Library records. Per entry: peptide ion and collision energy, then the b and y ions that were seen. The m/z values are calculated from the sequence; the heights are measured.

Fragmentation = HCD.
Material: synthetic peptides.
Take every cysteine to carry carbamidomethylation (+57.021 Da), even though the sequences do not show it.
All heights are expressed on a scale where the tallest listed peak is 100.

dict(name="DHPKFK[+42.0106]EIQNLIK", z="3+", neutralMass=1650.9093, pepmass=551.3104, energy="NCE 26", mass=np.array([147.113, 253.093, 260.197, 398.211, 462.732, 487.324, 519.274, 583.304, 587.845, 615.382, 640.325, 651.893, 696.867, 700.419, 728.466, 857.509, 1027.615, 1174.683]), rel_int=np.array([7.0, 37.0, 3.0, 2.0, 2.0, 2.0, 2.0, 3.0, 1.0, 4.0, 9.0, 3.0, 9.0, 100.0, 3.0, 4.0, 2.0, 3.0]), ion=["y1+", "b2+", "y2+", "b6++", "b7++", "y4+", "b8++", "b9++", "y9++", "y5+", "b10++", "y10++", "b11++", "y11++", "y6+", "y7+", "y8+", "y9+"])

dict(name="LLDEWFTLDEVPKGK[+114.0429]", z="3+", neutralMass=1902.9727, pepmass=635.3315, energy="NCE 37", mass=np.array([227.175, 261.156, 272.166, 342.202, 446.272, 471.245, 543.325, 642.393, 657.324, 771.436, 804.393, 886.463, 905.440, 999.547, 1100.595, 1247.663]), rel_int=np.array([4.0, 2.0, 9.0, 4.0, 13.0, 4.0, 100.0, 8.0, 4.0, 4.0, 2.0, 11.0, 2.0, 4.0, 4.0, 2.0]), ion=["b2+", "y1+", "y4++", "b3+", "y3+", "b4+", "y4+", "y5+", "b5+", "y6+", "b6+", "y7+", "b7+", "y8+", "y9+", "y10+"])

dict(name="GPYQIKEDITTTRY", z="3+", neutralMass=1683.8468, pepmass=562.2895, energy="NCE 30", mass=np.array([155.081, 318.145, 321.166, 439.230, 446.203, 466.230, 540.278, 559.287, 563.791, 620.333, 641.325, 684.362, 687.382, 754.409, 765.894, 816.425, 869.436, 931.452, 998.479, 1044.536, 1126.574]), rel_int=np.array([37.0, 14.0, 8.0, 21.0, 12.0, 21.0, 63.0, 10.0, 17.0, 17.0, 100.0, 15.0, 4.0, 14.0, 51.0, 5.0, 15.0, 32.0, 15.0, 8.0, 7.0]), ion=["b2+", "b3+", "y5++", "y3+", "b4+", "b8++", "y4+", "b5+", "y9++", "y10++", "y5+", "y11++", "b6+", "y6+", "y12++", "b7+", "y7+", "b8+", "y8+", "b9+", "y9+"])

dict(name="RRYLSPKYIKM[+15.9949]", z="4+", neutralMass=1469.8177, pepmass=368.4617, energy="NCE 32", mass=np.array([157.108, 166.053, 226.134, 238.640, 285.651, 294.148, 295.182, 338.698, 355.538, 387.224, 393.233, 407.232, 451.272, 532.804, 570.296, 589.357]), rel_int=np.array([6.0, 22.0, 1.0, 14.0, 2.0, 47.0, 20.0, 100.0, 11.0, 7.0, 2.0, 16.0, 61.0, 8.0, 11.0, 8.0]), ion=["b2++", "y1+", "b5+++", "b3++", "y4++", "y2+", "b4++", "b5++", "b8+++", "b6++", "b9+++", "y3+", "b7++", "b8++", "y4+", "b4+"])

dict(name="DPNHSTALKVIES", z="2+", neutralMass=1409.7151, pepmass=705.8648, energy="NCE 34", mass=np.array([106.050, 213.087, 235.092, 327.130, 348.177, 418.698, 447.245, 464.189, 482.746, 532.280, 542.803, 551.221, 575.340, 588.822, 599.825, 648.351, 652.269, 653.344, 723.306, 836.390, 860.509, 947.541, 964.485, 1063.553, 1084.600]), rel_int=np.array([17.0, 10.0, 12.0, 5.0, 10.0, 5.0, 3.0, 23.0, 8.0, 66.0, 14.0, 15.0, 16.0, 13.0, 4.0, 10.0, 12.0, 8.0, 51.0, 100.0, 4.0, 7.0, 20.0, 7.0, 5.0]), ion=["y1+", "b2+", "y2+", "b3+", "y3+", "b8++", "y4+", "b4+", "b9++", "b10++", "y10++", "b5+", "y5+", "b11++", "y11++", "y12++", "b6+", "b12++", "b7+", "b8+", "y8+", "y9+", "b9+", "b10+", "y10+"])

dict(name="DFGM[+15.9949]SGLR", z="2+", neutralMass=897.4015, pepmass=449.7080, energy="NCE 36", mass=np.array([175.119, 263.103, 288.203, 320.124, 345.224, 432.257, 579.292, 636.313]), rel_int=np.array([45.2, 29.0, 6.5, 25.8, 29.0, 100.0, 16.1, 83.9]), ion=["y1+", "b2+", "y2+", "b3+", "y3+", "y4+", "y5+", "y6+"])